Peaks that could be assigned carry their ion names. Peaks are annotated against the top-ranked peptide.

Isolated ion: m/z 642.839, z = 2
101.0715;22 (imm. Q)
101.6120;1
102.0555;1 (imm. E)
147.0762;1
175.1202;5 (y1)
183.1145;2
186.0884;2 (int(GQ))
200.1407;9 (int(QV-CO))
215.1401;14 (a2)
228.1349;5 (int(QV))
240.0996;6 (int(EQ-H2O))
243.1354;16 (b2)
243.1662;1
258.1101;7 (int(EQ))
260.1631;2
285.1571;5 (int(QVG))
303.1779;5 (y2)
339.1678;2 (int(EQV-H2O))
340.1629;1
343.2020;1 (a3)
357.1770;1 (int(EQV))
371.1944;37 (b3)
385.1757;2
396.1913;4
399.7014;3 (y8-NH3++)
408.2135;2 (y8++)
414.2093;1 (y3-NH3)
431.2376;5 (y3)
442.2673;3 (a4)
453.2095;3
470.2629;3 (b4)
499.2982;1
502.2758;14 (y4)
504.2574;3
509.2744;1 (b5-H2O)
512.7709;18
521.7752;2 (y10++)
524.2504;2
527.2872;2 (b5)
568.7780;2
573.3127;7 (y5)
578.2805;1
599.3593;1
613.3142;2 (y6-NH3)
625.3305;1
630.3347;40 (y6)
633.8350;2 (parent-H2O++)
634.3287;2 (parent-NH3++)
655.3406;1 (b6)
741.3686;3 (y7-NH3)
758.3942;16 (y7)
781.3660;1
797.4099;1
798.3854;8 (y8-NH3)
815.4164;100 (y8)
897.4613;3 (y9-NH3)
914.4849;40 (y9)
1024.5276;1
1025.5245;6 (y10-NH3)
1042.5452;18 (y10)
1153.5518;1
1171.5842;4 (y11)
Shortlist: {"IEQVGQGAAQQR": "confident, 99%"}
Molecular formula: C52H89N19O19; Calculated monoisotopic mass: 1283.6582 Da; Share of listed intensity explained: 89%; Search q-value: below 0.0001; Observed mass: 1283.663 Da

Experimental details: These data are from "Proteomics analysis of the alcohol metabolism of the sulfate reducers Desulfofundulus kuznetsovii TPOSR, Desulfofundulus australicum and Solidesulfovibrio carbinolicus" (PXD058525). Conditions of this sample: material: cells; genotype: wild type; treatment: electron donor: ethanol; dose: 20 mM; medium: sulfate basal medium with cobalt and vitamin B12; time: mid-exponential phase. The protease used was trypsin. Instrument: Orbitrap Exploris 480, HCD.